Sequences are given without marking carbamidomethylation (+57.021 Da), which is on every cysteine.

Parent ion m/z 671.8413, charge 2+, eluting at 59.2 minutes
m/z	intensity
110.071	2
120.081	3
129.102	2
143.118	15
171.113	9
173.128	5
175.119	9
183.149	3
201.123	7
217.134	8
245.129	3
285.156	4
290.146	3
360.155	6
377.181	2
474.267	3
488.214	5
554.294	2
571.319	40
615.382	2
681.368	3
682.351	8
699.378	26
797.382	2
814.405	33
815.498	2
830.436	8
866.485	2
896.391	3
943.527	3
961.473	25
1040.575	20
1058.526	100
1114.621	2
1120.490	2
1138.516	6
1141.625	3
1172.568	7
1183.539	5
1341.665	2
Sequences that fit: {"GLNPFDQPAIDR": 0.99}
PTMs: none; Elemental formula: C59H91N17O19; Mass error: +0.2 ppm; Bond coverage: 9 of 11; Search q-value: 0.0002; Neutral mass: 1341.668 Da; Specificity: one end was not made by the enzyme
Peaks accounted for:
y9: 1058.526
y5: 571.319
y7: 814.405
y6: 699.378
y8: 961.473
a2: 143.118
b2: 171.113
y1: 175.119
internal PF-CO: 217.134
y6-NH3: 682.351
y10: 1172.568
internal PFD: 360.155
internal PFDQ: 488.214
b3: 285.156
y4: 474.267
internal PF: 245.129
y6-H2O: 681.368
F immonium: 120.081
y2: 290.146
y7-NH3: 797.382
y5-NH3: 554.294

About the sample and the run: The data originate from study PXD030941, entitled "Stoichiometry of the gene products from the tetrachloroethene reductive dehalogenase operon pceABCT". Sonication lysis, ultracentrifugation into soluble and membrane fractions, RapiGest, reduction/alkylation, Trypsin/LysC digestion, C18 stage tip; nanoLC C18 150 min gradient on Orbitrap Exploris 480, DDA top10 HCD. Digested with trypsin. Instrument used: Orbitrap Exploris 480.